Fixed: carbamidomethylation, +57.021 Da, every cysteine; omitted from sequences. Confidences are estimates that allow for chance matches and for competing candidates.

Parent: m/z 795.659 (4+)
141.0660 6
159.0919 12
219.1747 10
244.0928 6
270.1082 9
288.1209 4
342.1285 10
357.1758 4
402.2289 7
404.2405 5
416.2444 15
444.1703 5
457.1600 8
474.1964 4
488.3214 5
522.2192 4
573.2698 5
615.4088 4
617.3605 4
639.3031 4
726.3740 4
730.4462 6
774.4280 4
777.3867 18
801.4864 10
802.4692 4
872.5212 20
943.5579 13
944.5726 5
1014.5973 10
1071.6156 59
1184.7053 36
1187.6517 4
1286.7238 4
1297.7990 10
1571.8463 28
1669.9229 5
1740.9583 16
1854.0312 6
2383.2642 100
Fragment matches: 488.3214 [y5]; 617.3605 [y6 +E]; 730.4462 [y7 +I]; 801.4864 [y8 +A]; 872.5212 [y9 +A]; 943.5579 [y10 +A]; 1014.5973 [y11 +A]; 1071.6156 [y12 +G]; 1184.7053 [y13 +L]; 1297.7990 [y14 +L]; 1669.9229 [y17 +ENE]; 1740.9583 [y18 +A]; 1854.0312 [y19 +I]; 288.1209 [b3 +GTE]; 474.1964 [b4 +W]; 573.2698 [b5 +V]; 141.0660 [b2-H2O]; 270.1082 [b3-H2O]; 244.0928 [int. EN]; 342.1285 [int. DPE]; 357.1758 [int. NEL]; 457.1600 [int. DPED]; 639.3031 [int. PEDPTV]; 159.0919 [imm W]
Best match: GTEWVDPEDPTVIAENELLGAAAAIEAAAKK (prob. 99%)
Molecular formula: C140H223N35O49; Monoisotopic mass: 3178.6034 Da; Share of listed intensity explained: 55%; From protein: Talin-1 (TLN1, Q9Y490); Taxon: Homo sapiens; Residues whose order the peaks leave open: G1-E3, D6-V12, E15-E17, A27-K31

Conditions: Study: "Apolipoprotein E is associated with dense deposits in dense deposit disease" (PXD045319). Sample species: Homo sapiens. Recorded for this sample: material: laser-microdissected glomeruli (FFPE kidney biopsy); clinical group: C3 glomerulonephritis. Enzymatic digestion was performed using trypsin.